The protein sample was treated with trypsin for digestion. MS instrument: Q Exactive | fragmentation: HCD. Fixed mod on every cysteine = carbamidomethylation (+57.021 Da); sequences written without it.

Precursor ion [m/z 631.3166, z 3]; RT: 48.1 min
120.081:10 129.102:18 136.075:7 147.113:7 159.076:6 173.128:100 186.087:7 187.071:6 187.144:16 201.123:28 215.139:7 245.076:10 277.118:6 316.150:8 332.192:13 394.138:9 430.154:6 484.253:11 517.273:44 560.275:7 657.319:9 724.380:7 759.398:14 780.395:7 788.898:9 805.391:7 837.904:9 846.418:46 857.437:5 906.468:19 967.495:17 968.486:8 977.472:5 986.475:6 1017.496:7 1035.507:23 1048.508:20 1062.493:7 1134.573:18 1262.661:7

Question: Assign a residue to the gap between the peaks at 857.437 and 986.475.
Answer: Taking the difference yields 129.038, in agreement with glutamate (E), residue mass 129.043.

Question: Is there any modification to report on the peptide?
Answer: No, none to report.

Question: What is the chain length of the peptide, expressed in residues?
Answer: A total of 17 residues.

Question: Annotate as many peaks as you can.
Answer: 173.128 [a2]; 846.418 [y15²⁺]; 517.273 [y5]; 201.123 [b2]; 1035.507 [y9]; 906.468 [y8]; 129.102 [y1-H2O]; 1134.573 [y10]; 759.398 [y7]; 332.192 [y3]; 120.081 [immonium F]; 245.076 [internal DE]; 788.898 [y14²⁺]; 837.904 [y15-NH3²⁺]; 316.150 [b3]; 724.380 [y13²⁺]; 1017.496 [y9-H2O]; 147.113 [y1]; 780.395 [y14-NH3²⁺]; 1262.661 [y11]; 186.087 [internal GQ]; 986.475 [b9]; 159.076 [internal EG-CO]; 430.154 [internal DEGQ]; 277.118 [internal EF]; 187.071 [internal EG]; 857.437 [b8]

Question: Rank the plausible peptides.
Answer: SLDEGQKVEFEIGQGQK 0.99

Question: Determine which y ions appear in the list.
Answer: y1, y3, y5, y7, y8, y9, y10, y11, y13, y14 and y15.

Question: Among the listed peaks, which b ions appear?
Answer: b2, b3, b8 and b9.

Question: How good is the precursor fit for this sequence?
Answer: The calculated m/z comes out at 631.3181, for an error of -2.3 ppm.